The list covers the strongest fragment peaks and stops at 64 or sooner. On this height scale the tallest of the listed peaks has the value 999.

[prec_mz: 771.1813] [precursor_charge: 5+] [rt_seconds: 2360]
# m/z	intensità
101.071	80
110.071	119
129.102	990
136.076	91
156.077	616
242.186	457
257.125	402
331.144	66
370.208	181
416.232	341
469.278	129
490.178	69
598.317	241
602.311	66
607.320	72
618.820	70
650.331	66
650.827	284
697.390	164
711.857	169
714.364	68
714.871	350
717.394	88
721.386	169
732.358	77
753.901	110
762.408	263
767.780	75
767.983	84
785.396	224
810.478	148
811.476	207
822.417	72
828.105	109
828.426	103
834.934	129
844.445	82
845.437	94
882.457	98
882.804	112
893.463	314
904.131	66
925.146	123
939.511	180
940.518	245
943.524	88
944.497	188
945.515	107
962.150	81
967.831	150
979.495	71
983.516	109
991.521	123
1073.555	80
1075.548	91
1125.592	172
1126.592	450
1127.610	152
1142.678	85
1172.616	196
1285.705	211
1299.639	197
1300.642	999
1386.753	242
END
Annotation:
a1 101.071
imm H 110.071
imm Y 136.076
y5 607.320
precursor-NH3 5+ 767.780
precursor-NH3 5+ isotope 767.983
y7 822.417
y22 2+ 1299.639
Peptide call: QAQEAVREAAEATGQYYVNHRWLGGMLTNMSTIR
Confidence: 60%

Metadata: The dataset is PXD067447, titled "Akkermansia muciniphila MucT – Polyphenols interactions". The sample derives from Akkermansia muciniphila ATCC BAA-835. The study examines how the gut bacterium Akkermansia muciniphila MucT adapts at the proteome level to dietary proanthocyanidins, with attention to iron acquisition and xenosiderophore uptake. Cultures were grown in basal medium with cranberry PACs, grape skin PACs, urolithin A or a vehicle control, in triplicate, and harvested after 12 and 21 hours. The sample: strain: MucT (ATCC BAA-835); material: cells; medium: basal medium; treatment: vehicle control; time: 21 h. Protein digestion was performed with trypsin. Mass spectrometer Orbitrap Exploris 480, fragmentation HCD.